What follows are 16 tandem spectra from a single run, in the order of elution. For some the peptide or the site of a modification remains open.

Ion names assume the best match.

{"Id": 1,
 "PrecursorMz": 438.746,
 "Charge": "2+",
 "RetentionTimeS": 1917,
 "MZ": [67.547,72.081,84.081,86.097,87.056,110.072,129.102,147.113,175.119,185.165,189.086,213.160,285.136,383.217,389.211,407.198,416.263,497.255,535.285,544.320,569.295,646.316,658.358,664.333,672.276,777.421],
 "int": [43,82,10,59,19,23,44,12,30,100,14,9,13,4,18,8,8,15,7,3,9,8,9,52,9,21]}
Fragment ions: Imm-V at 72.081, Imm-K-NH3 at 84.081, Imm-L/I at 86.097, y1-H2O at 129.102, y1 at 147.113, a2 at 185.165, b2 at 213.160, y6 2+ at 389.211, y3 at 407.198, y4 at 535.285, y5-H2O at 646.316, y5 at 664.333, y6 at 777.421
Possible identities:
  VIEKMEK [confident]
PTMs: none; Explained intensity: 68%; Backbone bonds with an ion: 5 of 6; Protein: Probable proton/glutamate-aspartate symporter (gltP, Q88RJ2)

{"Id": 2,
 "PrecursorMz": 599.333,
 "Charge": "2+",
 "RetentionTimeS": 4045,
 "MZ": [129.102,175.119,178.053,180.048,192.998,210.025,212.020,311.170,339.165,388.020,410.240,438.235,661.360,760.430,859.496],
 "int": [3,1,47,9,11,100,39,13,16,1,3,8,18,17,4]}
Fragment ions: y1 at 175.119, a4 at 311.170, b4 at 339.165, a5 at 410.240, b5 at 438.235, y6 at 661.360, y7 at 760.430, y8 at 859.496
Possible identities:
  [Gln->pyro-Glu]-QGAVVVGETAKR [probable]
PTMs: cyclisation to pyroglutamate on the N-terminus; Explained intensity: 28%; Backbone bonds with an ion: 4 of 11; Protein: Probable proton/glutamate-aspartate symporter (gltP, Q88RJ2)

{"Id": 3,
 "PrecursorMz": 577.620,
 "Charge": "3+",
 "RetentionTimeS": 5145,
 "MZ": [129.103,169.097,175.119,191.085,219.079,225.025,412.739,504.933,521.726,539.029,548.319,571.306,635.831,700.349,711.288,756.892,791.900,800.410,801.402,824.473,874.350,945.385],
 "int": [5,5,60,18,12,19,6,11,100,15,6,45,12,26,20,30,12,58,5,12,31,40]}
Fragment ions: y1 at 175.119, a2 at 191.085, b2 at 219.079, y12 3+ at 504.933, y9 2+ at 571.306, y10 2+ at 635.831, y11 2+ at 700.349, y12 2+ at 756.892, y13-NH3 2+ at 791.900, y13 2+ at 800.410
Possible identities:
  MSLEEPGRLEEERR [probable]
PTMs: none; Explained intensity: 52%; Backbone bonds with an ion: 6 of 13; Protein: DNA helicase II (uvrD, Q88C31)

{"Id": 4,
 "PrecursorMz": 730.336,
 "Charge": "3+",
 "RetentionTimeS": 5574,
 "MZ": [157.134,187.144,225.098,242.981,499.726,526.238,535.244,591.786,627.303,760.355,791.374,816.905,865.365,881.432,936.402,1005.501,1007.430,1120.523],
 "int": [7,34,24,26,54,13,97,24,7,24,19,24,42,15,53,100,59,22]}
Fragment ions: b2 at 225.098, b9 2+ at 499.726, b10-H2O 2+ at 526.238, b10 2+ at 535.244, b11 2+ at 591.786, b12 2+ at 627.303, y7 at 865.365, y8 at 936.402, y9 at 1007.430, y10 at 1120.523
Possible identities:
  HSPAHQDPQALAAGC[Carbamidomethyl]AEWSR [probable]
PTMs: carbamidomethylation on C15; Explained intensity: 61%; Backbone bonds with an ion: 6 of 19; Protein: Glutathione S-transferase family protein (PP_2536, Q88JW1)

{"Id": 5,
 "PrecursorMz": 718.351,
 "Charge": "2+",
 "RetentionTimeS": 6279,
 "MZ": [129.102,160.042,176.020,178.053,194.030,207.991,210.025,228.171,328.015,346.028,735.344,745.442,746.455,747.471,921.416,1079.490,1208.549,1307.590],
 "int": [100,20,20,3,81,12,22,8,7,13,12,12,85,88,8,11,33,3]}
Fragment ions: b2 at 228.171, y6 at 735.344, y7 at 921.416, y9 at 1079.490, y10 at 1208.549, y11 at 1307.590
Possible identities:
  KVESAWSC[Carbamidomethyl]VRVD [probable]
PTMs: carbamidomethylation on C8; Explained intensity: 14%; Backbone bonds with an ion: 5 of 11; Protein: dGMP, dTMP, dhydroxyCMP kinase (PP_1964, Q88LG8)

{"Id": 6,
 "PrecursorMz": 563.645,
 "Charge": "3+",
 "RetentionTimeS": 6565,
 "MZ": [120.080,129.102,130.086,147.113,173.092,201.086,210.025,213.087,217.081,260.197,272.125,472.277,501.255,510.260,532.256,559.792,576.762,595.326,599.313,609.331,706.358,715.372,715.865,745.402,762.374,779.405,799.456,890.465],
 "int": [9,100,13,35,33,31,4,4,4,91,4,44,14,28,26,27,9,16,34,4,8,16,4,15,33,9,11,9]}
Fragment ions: y1-H2O at 129.102, y1-NH3 at 130.086, y1 at 147.113, PD internal at 213.087, y2 at 260.197, y4 at 472.277, b8-H2O 2+ at 501.255, b8 2+ at 510.260, b9 2+ at 559.792, b5 at 599.313, b10 2+ at 609.331, b12-H2O 2+ at 706.358, b12 2+ at 715.372, b6 at 762.374, y7 at 799.456, b7 at 890.465
Possible identities:
  ALREEYKEVVPDLK [confident]
PTMs: none; Explained intensity: 74%; Backbone bonds with an ion: 8 of 13; Protein: Ribonuclease R (rnr, Q88DE6)

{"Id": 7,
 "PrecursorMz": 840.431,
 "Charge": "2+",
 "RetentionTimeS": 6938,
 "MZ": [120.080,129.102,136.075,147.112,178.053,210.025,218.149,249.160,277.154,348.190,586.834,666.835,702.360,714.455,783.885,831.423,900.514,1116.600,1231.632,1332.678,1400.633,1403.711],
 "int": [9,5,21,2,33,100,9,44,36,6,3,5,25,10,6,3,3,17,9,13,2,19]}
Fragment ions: y1-H2O at 129.102, Imm-Y at 136.075, y1 at 147.112, y2 at 218.149, a2 at 249.160, b2 at 277.154, b3 at 348.190, y12 2+ at 666.835, y13 2+ at 702.360, y6 at 714.455, y14 2+ at 783.885, parent-H2O 2+ at 831.423, y8 at 900.514, y10 at 1116.600, y11 at 1231.632, y12 at 1332.678, y13 at 1403.711
Possible identities:
  LYATDSEADLRNIAK [confident]
PTMs: none; Explained intensity: 61%; Backbone bonds with an ion: 9 of 14; Protein: ornithine decarboxylase (speC, Q88PI6)

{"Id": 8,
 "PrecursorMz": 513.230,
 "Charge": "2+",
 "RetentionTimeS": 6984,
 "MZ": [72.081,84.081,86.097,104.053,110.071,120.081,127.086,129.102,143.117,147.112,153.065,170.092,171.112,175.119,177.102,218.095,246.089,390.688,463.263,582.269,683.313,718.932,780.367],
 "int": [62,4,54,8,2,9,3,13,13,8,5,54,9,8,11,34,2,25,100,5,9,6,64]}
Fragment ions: Imm-M at 104.053, Imm-F at 120.081, y1 at 175.119, a2 at 218.095, b2 at 246.089, y6 2+ at 390.688, y4 at 582.269, y5 at 683.313, y6 at 780.367
Possible identities:
  NMPTMFER [confident]
PTMs: none; Explained intensity: 32%; Backbone bonds with an ion: 4 of 7; Protein: Putative beta-barrel assembly-enhancing protease (PP_1232, Q88NH7)

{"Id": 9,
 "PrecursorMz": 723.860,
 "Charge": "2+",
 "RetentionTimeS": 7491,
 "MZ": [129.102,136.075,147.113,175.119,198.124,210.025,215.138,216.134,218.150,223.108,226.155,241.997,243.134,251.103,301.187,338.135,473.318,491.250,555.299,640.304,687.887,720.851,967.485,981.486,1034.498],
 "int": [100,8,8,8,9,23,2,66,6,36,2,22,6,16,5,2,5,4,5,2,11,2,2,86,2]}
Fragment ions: y1-H2O at 129.102, Imm-Y at 136.075, y1 at 147.113, y2 at 218.150, a2 at 223.108, b2 at 251.103, b3 at 338.135, y9 2+ at 491.250, y10 2+ at 555.299, y9 at 981.486
Possible identities:
  SYSKPMLSMGFAK [confident]
PTMs: none; Explained intensity: 62%; Backbone bonds with an ion: 5 of 12; Protein: Rubredoxin-NAD(+) reductase (alkT, Q88C69)

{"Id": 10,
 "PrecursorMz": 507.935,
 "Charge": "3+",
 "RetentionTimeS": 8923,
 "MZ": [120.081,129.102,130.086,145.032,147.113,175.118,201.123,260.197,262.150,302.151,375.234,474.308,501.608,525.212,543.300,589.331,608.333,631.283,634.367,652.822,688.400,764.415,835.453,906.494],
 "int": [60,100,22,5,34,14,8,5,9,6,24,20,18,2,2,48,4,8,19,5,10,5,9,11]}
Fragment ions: Imm-F at 120.081, y1 at 175.118, LS internal at 201.123, y2 at 262.150, b3-H2O at 302.151, y3 at 375.234, y4 at 474.308, b5-H2O at 543.300, y5 at 589.331, y6 at 688.400
Possible identities:
  FTALQSGEVDVLSR [probable]
PTMs: none; Explained intensity: 45%; Backbone bonds with an ion: 6 of 13; Protein: Amino-acid ABC transporter-binding protein YhdW (yhdW, Q88NB5)

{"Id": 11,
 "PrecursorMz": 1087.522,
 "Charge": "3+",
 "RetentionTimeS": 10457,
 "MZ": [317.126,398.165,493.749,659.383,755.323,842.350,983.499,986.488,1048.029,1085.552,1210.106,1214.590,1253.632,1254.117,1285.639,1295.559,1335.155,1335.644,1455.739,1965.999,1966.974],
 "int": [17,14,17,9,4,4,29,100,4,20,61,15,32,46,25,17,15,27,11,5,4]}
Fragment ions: b3 at 317.126, PAND internal at 398.165, y8 2+ at 493.749, y5 at 659.383, b6 at 755.323, b7 at 842.350, y18 2+ at 983.499, y8 at 986.488, y9 at 1085.552, y23 2+ at 1210.106, y10 at 1214.590, y24 2+ at 1253.632, y11 at 1285.639, b12 at 1295.559, y25 2+ at 1335.155, y13 at 1455.739, y18 at 1965.999
Possible identities:
  VGC[Carbamidomethyl]FQYSPVEGAPANDLGLAEVPDDVKQER [probable]
PTMs: carbamidomethylation on C3; Explained intensity: 83%; Backbone bonds with an ion: 11 of 29; Protein: Ribosomal protein uS12 methylthiotransferase RimO (rimO, Q88NL0)

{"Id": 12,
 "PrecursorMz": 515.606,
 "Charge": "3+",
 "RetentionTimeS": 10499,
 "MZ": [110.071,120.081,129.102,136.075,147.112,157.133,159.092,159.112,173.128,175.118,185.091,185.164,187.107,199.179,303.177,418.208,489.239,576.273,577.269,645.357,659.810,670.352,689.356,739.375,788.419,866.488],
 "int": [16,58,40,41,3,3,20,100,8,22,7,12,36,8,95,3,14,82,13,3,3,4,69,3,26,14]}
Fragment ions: Imm-W at 159.092, a2 at 159.112, y1 at 175.118, SP internal at 185.091, b2 at 187.107, y2 at 303.177, y3 at 418.208, y4 at 489.239, y5 at 576.273, y6 at 689.356, b7-H2O at 739.375, y7 at 788.419
Possible identities:
  SVSPSWLVLSADQR [confident]
PTMs: none; Explained intensity: 68%; Backbone bonds with an ion: 8 of 13; Protein: L-alpha-hydroxyglutaric acid gamma-lactonase (ppgL, Q88LB4)

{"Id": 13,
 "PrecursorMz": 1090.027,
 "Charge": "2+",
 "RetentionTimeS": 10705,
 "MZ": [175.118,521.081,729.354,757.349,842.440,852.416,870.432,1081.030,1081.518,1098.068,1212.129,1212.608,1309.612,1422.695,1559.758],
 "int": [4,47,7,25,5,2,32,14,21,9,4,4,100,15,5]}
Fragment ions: y1 at 175.118, a6 at 729.354, b6 at 757.349, a7 at 842.440, b7-H2O at 852.416, b7 at 870.432, parent-NH3 2+ at 1081.518, y11 at 1309.612, y12 at 1422.695, y13 at 1559.758
Possible identities:
  EFITEHLPQNEFFGESVR [possible]

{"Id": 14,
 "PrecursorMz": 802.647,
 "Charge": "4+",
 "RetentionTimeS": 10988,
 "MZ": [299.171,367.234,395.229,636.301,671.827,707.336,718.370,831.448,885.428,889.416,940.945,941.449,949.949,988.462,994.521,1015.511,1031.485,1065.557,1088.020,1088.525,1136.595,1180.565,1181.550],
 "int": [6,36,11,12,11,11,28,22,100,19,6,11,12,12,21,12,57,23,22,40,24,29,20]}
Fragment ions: b3 at 299.171, b4-NH3 at 395.229, y14 2+ at 885.428, y15-H2O 2+ at 940.945, y15-NH3 2+ at 941.449, y15 2+ at 949.949, y7 at 988.462, b10-H2O at 1015.511, y16 2+ at 1031.485, y17 2+ at 1088.020, y17 2+ M+1 at 1088.525, y19 2+ at 1180.565
Possible identities:
  QLGIYSSVGQLYEPVDKDQVMFYREDK [probable]
PTMs: none; Explained intensity: 58%; Backbone bonds with an ion: 7 of 26; Protein: Pyruvate dehydrogenase E1 component (aceE, Q88QZ5)

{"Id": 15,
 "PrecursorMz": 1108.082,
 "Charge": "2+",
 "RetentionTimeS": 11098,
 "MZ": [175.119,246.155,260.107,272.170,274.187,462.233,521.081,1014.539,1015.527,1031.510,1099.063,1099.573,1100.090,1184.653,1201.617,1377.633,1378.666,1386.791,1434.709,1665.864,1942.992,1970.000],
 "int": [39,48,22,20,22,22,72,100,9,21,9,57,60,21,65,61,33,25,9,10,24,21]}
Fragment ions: y1 at 175.119, y2 at 246.155, y4 at 462.233, b10 at 1014.539, y18 2+ at 1015.527, y9 at 1031.510, parent-H2O 2+ at 1099.063, parent-NH3 2+ at 1099.573, b12 at 1184.653, y11 at 1201.617, y15-NH3 at 1665.864, b19 at 1970.000
Possible identities:
  GAGLAYPIRDGIPVMLESEAR [probable]
PTMs: none; Explained intensity: 55%; Backbone bonds with an ion: 6 of 20; Protein: UPF0434 protein PP_1901 (PP_1901, Q88LM8)

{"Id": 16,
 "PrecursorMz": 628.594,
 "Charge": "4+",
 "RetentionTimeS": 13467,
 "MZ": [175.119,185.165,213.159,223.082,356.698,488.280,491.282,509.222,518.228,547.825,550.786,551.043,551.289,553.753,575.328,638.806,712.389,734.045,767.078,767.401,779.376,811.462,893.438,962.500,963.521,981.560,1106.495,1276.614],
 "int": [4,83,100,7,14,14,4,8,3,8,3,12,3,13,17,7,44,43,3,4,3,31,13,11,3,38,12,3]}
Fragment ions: y1 at 175.119, a2 at 185.165, b2 at 213.159, y5 2+ at 356.698, y8 2+ at 491.282, y9 2+ at 547.825, y18 4+ at 550.786, y4 at 575.328, y5 at 712.389, y18 3+ at 734.045, y19 3+ at 767.078, y6 at 811.462, y8 at 981.560
Possible identities:
  VLVPEIRDC[Carbamidomethyl]YTALGIVHTLWR [probable]
PTMs: carbamidomethylation on C9; Explained intensity: 77%; Backbone bonds with an ion: 8 of 20; Protein: GTP pyrophosphokinase (relA, Q88MB8)

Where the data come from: Sample origin: Pseudomonas putida KT2440. Sample conditions: strain: PaW85 (KT2440 isogenic); material: whole cells; genotype: truA deletion; medium: M9 glucose + casamino acids; time: mid-log phase. Proteins were proteolysed with trypsin. Spectra were acquired on LTQ Orbitrap XL.